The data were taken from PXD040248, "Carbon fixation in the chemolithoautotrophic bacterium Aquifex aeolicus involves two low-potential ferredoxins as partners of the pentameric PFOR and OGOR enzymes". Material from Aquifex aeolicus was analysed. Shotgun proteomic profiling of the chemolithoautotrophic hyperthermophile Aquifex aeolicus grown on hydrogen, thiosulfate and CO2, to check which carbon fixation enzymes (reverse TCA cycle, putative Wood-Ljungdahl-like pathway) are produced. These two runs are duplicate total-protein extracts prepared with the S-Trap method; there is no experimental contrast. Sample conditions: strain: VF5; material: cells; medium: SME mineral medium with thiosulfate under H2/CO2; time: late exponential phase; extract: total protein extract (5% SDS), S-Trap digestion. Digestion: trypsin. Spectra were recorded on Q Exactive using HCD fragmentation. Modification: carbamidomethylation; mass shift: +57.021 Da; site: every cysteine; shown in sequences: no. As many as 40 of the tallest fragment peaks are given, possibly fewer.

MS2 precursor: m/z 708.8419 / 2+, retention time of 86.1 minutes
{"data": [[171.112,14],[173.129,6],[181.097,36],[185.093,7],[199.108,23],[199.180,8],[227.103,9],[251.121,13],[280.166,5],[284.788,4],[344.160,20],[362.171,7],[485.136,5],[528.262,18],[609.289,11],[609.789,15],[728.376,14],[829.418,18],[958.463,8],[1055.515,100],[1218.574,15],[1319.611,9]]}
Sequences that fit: {"PTYPETGYGYIR": 0.99}
Chemical formula: C66H93N15O20
Error: -2.0 ppm
Matched intensity: 84%
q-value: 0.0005
Taxon: Aquifex aeolicus
Order not fixed by the main ion series: G7-R12
Explained peaks:
171.112: a2
181.097: b2-H2O
199.108: b2
227.103: internal-PE
344.160: b3-H2O
362.171: b3
528.262: y9^2
609.789: y10^2
728.376: y6
829.418: y7
958.463: y8
1055.515: y9
1218.574: y10
1319.611: y11